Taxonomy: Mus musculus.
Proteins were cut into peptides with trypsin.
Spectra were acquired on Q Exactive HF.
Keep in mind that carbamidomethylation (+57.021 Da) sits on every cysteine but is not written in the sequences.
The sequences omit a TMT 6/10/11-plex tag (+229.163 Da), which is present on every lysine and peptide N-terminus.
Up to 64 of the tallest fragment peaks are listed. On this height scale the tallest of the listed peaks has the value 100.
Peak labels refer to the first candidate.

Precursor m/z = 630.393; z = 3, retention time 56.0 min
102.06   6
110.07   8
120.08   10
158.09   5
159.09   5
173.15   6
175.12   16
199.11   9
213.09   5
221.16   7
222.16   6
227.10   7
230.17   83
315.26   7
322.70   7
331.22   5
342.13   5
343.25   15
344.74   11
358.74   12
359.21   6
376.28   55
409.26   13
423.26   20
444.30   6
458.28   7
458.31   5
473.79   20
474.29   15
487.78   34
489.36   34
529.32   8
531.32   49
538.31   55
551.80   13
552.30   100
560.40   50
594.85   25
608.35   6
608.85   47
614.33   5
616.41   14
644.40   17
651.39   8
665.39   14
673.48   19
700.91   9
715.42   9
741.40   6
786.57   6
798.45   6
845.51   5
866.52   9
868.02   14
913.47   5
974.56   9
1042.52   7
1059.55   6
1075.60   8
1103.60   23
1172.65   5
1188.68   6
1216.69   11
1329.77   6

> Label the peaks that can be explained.
y1 +K 376.28, y2 +L 489.36, y3 +A 560.40, y4 +I 673.48, y5 +L 786.57, y6++ +E 458.31, b2++ +KE 358.74, b3 +E 845.51, b3++ 423.26, b4 +E 974.56, b4++ 487.78, b5 +E 1103.60, b5++ 552.30, b6 +L 1216.69, b6++ 608.85, b7 +I 1329.77, b7++ 665.39, b8++ +A 700.91, a5 1075.60, a6 1188.68, Imm-E 102.06, cleaved tag 230.17

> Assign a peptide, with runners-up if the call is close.
KEEEELIALK (99%)

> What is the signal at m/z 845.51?
The peak at m/z 845.51 is assigned to b3, which represents the first 3 residues (KEE), charge 1+.

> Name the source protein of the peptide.
Troponin T, fast skeletal muscle (Tnnt3, Q9QZ47), residues 98 to 107; it is shared, with other genes numbering 1.

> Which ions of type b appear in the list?
b2, b3, b4, b5, b6, b7 and b8.

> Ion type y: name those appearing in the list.
y1, y2, y3, y4, y5 and y6.